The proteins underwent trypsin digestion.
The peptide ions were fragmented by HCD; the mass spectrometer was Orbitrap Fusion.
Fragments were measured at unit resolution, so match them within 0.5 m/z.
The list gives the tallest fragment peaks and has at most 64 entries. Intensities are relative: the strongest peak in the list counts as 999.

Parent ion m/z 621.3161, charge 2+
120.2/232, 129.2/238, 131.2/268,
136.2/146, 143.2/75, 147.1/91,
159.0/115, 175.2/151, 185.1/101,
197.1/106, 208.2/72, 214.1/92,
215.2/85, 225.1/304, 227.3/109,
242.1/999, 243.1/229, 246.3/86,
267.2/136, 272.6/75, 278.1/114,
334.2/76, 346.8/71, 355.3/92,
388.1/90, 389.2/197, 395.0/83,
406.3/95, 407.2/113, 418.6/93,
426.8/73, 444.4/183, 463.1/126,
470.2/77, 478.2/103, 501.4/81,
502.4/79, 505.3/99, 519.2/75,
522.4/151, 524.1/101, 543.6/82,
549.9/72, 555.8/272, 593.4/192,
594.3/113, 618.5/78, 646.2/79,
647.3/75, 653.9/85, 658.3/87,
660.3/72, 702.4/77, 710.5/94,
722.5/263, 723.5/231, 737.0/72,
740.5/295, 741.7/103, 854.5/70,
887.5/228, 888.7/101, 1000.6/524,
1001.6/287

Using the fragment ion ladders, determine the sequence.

Precursor at m/z 621.3161 and 2+, hence neutral mass 1240.618 Da.

The y series goes from the C-terminus, and its starting value is water plus a proton (19.018):
y1 147.1: +128.1 = K/Q
y2 278.1: +131.0 = M
y3 407.2: +129.1 = E
y4 478.2: +71.0 = A
y5 593.4: +115.2 = D
y6 740.5: +147.1 = F
y7 887.5: +147.0 = F
y8 1000.6: +113.1 = L/I
Interval from the last y ion to the full peptide (MH+): 241.0 = a gap that may be K/Q + L/I (this step gives no order)

Series: b; read from: N-terminus; start: a proton (1.007):
b2 242.1: +241.1 = a gap that may be K/Q + L/I (this step gives no order)
b3 355.3: +113.2 = L/I

What the steps support is (241.1 Da)LFFDAEM(K/Q); they leave the rest open. Mass does not tell L from I, so L stands for either.

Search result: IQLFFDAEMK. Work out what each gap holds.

IQ accounts for the 241.1 gap (calc. 241.143).
Whole peptide: calculated 1240.616 Da, measured 1240.618.

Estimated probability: 99%
Peak labels: {"imm F": 120.2, "y1-H2O": 129.2, "y1": 147.1, "a2": 214.1, "b2-NH3": 225.1, "b2": 242.1, "y2": 278.1, "b3": 355.3, "y3-H2O": 389.2, "y3": 407.2, "y7++": 444.4, "y4": 478.2, "y5": 593.4, "y6": 740.5, "y7": 887.5, "y7 13C": 888.7, "y8": 1000.6, "y8 13C": 1001.6}